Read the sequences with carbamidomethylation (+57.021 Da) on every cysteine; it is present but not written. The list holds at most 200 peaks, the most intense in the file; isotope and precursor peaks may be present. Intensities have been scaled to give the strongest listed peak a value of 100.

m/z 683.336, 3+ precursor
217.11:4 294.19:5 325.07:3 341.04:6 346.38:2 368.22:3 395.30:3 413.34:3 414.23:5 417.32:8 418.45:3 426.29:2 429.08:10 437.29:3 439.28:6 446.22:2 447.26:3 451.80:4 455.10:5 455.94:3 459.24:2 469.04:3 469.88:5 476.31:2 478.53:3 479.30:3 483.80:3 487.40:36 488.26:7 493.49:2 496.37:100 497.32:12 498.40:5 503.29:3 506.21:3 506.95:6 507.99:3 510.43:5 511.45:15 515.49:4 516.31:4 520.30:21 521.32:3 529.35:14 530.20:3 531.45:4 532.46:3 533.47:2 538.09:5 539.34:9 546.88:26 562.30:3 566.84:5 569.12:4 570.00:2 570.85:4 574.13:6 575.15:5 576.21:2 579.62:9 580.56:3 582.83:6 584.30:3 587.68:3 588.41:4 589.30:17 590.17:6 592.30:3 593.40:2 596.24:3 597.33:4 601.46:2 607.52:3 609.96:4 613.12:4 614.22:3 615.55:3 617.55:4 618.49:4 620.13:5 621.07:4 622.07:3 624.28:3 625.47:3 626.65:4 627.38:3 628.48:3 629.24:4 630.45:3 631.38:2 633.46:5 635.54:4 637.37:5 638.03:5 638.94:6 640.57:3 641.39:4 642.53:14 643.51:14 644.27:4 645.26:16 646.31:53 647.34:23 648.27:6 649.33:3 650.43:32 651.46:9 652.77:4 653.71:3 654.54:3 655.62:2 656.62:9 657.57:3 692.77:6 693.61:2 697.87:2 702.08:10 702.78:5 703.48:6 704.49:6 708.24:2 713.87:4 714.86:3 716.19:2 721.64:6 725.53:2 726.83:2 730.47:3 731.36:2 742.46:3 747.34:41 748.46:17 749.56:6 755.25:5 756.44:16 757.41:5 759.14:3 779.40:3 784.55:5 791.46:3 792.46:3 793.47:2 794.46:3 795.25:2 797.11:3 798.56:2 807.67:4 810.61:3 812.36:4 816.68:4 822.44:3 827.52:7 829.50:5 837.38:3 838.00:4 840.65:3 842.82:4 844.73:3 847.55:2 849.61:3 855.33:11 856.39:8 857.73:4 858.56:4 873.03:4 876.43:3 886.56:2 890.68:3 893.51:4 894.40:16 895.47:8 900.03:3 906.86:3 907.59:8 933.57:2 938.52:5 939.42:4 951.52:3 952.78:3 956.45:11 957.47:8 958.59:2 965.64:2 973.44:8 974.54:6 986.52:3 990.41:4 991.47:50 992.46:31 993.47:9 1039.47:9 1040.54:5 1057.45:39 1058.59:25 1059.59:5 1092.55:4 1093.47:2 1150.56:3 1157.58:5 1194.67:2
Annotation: 429.08 b5, 496.37 y9^2, 520.30 b11-H2O^2, 529.35 b11^2, 546.88 y10^2, 589.30 y5, 590.17 y5 iso1, 642.53 b13-H2O^2, 645.26 b7, 646.31 y6, 647.34 y6 iso1, 702.08 b14^2, 747.34 y7, 748.46 y7 iso1, 855.33 b9, 894.40 y8, 895.47 y8 iso1, 956.45 b10, 957.47 b10 iso1, 973.44 y9-H2O, 974.54 y9-H2O iso1, 991.47 y9, 992.46 y9 iso1, 1039.47 b11-H2O, 1040.54 b11-H2O iso1, 1057.45 b11, 1058.59 b11 iso1, 1092.55 y10, 1093.47 y10 iso1
Leading candidate: AKDGGSEPLTTPFTGGDLER
Estimated confidence: very strong
Modifications: none | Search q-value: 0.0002 | Protein match: Glycerate kinase (TCDM_06036, V5AXK4) | Taxon: Trypanosoma cruzi

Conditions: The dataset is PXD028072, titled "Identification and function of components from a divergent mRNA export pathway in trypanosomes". Sample origin: Trypanosoma cruzi Dm28c. Affinity-purified proteins were run into 4–12% NuPAGE gel, silver-stained, excised and digested in-gel with trypsin; peptides were analysed by nano LC-MS/MS on C18 with an Orbitrap (data-dependent CID). The sample: strain: Dm28c; genotype: wild type. Enzyme: trypsin. Instrument used: LTQ Orbitrap XL ETD. Low-resolution MS/MS; allow 0.5 m/z on fragment masses.